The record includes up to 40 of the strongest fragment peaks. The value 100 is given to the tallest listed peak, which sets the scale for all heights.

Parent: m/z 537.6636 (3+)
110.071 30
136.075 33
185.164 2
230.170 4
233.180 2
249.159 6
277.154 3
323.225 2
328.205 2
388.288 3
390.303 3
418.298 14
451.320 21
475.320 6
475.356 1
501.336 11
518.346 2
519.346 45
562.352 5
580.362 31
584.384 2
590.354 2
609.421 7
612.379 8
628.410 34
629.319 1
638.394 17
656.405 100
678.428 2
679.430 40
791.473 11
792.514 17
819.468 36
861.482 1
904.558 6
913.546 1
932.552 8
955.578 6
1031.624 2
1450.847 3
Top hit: [+304.2071]-ITHYIVEK[+304.2071]
Confidence in the match: near certain
Molecular formula: C63[13C]14H125N13[15N]4O19 | Error: +0.1 ppm | Explained intensity: 91% | Backbone bonds with an ion: 7 of 7 | Protein: Titin (Ttn, A2ASS6) | Neutral mass: 1609.969 Da
Interpreted peaks: {"451.320": "y1 +K[+304.2071]", "580.362": "y2 +E", "679.430": "y3 +V", "792.514": "y4 +I", "955.578": "y5 +Y", "418.298": "b1 +[+304.2071]-I", "519.346": "b2 +T", "656.405": "b3 +H", "819.468": "b4 +Y", "932.552": "b5 +I", "1031.624": "b6 +V", "562.352": "y2-18", "501.336": "b2-18", "638.394": "b3-18", "390.303": "a1", "628.410": "a3", "791.473": "a4", "904.558": "a5", "249.159": "internal-YI-28", "277.154": "internal-YI", "110.071": "immonium H", "136.075": "immonium Y"}

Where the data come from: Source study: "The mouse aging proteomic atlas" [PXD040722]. The sample was prepared from Mus musculus. Conditions of this sample: strain: C57BL/6J; genotype: wild type; mixed in run: ages 6, 15, 24 and 30 months. The proteins had been digested by trypsin. Acquisition was done on Orbitrap Fusion Lumos.